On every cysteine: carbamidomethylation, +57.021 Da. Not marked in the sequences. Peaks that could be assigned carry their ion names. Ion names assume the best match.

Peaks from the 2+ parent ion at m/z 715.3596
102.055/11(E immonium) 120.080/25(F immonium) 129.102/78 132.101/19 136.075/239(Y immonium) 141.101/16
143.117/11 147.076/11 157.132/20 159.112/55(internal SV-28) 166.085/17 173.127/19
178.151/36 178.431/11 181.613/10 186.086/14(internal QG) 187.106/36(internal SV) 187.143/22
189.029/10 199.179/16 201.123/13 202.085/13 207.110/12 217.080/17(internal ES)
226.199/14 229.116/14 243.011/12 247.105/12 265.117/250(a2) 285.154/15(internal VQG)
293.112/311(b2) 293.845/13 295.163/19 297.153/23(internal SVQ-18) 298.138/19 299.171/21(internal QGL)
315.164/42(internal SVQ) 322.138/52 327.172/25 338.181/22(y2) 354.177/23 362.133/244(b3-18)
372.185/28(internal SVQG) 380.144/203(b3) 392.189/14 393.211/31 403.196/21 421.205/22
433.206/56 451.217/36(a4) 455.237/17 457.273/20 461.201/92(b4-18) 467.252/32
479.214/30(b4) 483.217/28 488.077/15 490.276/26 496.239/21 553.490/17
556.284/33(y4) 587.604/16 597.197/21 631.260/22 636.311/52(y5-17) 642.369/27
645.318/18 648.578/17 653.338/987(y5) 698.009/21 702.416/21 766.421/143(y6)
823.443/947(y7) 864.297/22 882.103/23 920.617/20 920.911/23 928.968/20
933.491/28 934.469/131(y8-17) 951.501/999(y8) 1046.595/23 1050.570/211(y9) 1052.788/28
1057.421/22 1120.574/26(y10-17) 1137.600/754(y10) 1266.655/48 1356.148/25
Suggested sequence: YESVQGLPAFRY (99%)
PTMs: none | Chemical formula: C67H96N16O19 | Monoisotopic mass: 1428.7038 Da | Precursor error: +0.6 ppm | Intensity explained: 82% | Cleavages seen: 8 of 11 | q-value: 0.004 | Protein: Lysosome membrane protein 2 (SCARB2, Q14108) | Protein positions: 284-295 | Observed mass: 1428.705 Da | Order not shown by the fragments: Y1-E2, A9-F10, R11-Y12

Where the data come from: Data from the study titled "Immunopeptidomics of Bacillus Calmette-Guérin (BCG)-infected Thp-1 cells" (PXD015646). The sample: organism: Homo sapiens infected with Mycobacterium bovis BCG; strain: THP-1; material: macrophage-like cells (PMA-differentiated); treatment: infection with BCG-GFP; extract: HLA class I-bound peptides (W6/32 immunoprecipitation); fraction: pooled odd HPLC fractions. The experiment did not involve protease digestion of the sample. The peptides were measured on Orbitrap Fusion Lumos.